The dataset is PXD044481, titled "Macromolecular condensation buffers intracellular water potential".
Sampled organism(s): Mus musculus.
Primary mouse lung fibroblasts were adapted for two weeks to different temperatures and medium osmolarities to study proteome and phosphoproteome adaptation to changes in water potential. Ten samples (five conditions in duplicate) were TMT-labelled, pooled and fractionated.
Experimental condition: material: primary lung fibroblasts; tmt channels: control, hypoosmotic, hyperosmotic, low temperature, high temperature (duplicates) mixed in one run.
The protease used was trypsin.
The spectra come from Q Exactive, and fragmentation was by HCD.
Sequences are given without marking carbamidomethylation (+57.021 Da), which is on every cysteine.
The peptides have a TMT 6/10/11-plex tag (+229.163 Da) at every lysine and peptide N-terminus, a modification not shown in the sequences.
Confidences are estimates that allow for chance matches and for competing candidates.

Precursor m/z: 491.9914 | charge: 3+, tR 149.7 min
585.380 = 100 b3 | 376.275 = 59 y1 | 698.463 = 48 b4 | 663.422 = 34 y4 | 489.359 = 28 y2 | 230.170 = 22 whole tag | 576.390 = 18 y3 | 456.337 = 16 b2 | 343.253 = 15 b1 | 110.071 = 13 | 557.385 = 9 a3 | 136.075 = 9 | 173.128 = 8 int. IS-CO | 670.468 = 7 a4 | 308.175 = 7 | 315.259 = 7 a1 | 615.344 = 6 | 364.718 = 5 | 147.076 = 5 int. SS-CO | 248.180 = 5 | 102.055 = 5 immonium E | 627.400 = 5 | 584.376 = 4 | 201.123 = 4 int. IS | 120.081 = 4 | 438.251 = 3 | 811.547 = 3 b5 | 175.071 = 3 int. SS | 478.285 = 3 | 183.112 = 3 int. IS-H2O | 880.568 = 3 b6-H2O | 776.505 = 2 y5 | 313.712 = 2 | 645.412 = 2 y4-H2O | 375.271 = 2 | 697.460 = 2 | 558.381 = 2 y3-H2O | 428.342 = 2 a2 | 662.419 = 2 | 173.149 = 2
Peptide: ILEIISSLK
ID confidence: 99%
PTMs: only the fixed ones
Molecular formula: C63[13C]8H126N12[15N]2O18
Monoisotopic mass: 1472.9584 Da
Share of listed intensity explained: 85%
Bonds covered: 8 of 8
Protein: Beta-hexosaminidase subunit beta (Hexb, P20060)
Organism: Mus musculus
Stretches of unproven order: none